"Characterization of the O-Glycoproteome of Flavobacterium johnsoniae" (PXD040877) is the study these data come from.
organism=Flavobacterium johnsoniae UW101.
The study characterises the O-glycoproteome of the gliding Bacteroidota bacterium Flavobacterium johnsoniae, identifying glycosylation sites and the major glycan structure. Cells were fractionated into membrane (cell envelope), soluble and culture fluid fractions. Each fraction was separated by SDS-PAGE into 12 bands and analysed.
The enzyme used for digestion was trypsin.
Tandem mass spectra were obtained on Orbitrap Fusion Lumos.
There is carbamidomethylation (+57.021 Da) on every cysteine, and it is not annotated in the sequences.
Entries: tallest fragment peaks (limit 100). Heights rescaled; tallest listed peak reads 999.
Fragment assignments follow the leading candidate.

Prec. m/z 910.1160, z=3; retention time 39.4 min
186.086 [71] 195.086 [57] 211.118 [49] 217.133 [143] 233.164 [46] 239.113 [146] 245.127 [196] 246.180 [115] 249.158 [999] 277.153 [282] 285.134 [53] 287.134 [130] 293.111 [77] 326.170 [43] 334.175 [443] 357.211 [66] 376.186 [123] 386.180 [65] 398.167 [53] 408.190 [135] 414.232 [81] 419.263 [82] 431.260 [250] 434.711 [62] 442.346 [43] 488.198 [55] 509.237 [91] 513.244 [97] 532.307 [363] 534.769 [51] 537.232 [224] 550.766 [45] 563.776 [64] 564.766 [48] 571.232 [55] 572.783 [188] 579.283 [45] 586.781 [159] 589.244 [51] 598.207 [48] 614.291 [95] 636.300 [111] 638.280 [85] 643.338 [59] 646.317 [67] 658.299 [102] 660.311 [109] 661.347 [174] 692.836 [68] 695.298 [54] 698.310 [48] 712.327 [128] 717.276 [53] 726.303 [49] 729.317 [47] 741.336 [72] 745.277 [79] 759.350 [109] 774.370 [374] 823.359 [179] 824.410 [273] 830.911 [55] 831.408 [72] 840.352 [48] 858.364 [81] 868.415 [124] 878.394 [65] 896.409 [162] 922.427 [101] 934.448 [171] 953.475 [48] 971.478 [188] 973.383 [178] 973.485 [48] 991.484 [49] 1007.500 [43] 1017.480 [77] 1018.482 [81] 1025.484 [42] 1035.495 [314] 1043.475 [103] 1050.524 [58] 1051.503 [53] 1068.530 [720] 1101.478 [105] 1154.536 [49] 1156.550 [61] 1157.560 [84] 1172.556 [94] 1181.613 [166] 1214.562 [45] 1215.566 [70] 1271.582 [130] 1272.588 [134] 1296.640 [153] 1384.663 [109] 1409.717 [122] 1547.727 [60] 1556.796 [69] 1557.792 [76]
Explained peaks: 186.09 [GQ internal]; 211.12 [TH-CO internal]; 217.13 [PF-CO internal]; 239.11 [TH internal]; 245.13 [PF internal]; 246.18 [y2]; 249.16 [a2]; 277.15 [b2]; 285.13 [HF internal]; 287.13 [TGQ internal]; 293.11 [YE internal]; 326.17 [DLP internal]; 334.18 [b3]; 357.21 [y3-NH3]; 376.19 [FLD internal]; 386.18 [THF internal]; 408.19 [PFY internal]; 414.23 [y4-NH3]; 431.26 [y4]; 488.20 [KDEN(deam) internal]; 513.24 [HFLD internal]; 532.31 [y5]; 534.77 [y9(2+)]; 537.23 [PFYE internal]; 586.78 [b10(2+)]; 638.28 [PFYET internal]; 643.34 [y6-H2O]; 660.31 [b11(2+)]; 661.35 [y6]; 695.30 [PFYETG internal]; 774.37 [b13(2+)]; 824.41 [y7]; 830.91 [b14(2+)]; 831.41 [b14(2+) iso1]; 934.45 [b8]; 953.48 [y8-H2O]; 971.48 [y8]; 1007.50 [a9]; 1017.48 [b9-H2O]; 1018.48 [b9-H2O iso1]; 1035.50 [b9]; 1050.52 [y9-H2O]; 1051.50 [y9-NH3]; 1068.53 [y9]; 1154.54 [b10-H2O]; 1172.56 [b10]; 1181.61 [y10]; 1296.64 [y11]; 1409.72 [y12]; 1547.73 [b13]; 1556.80 [y13]; 1557.79 [y13 iso1]
Interpretation: YIGLKDEN(deam)THFLDLPFYETGQVK - strong
Mods: deamidation on N8 | Mass error: -6.2 ppm | Matched intensity: 68% | Backbone bonds with an ion: 15 of 22 | Protein match: Glucosamine-6-phosphate deaminase (nagB, A5FB65) | Precursor neutral mass: 2727.326 Da | Residues whose order the peaks leave open: Y1-I2, L4-N8, G20-Q21, V22-K23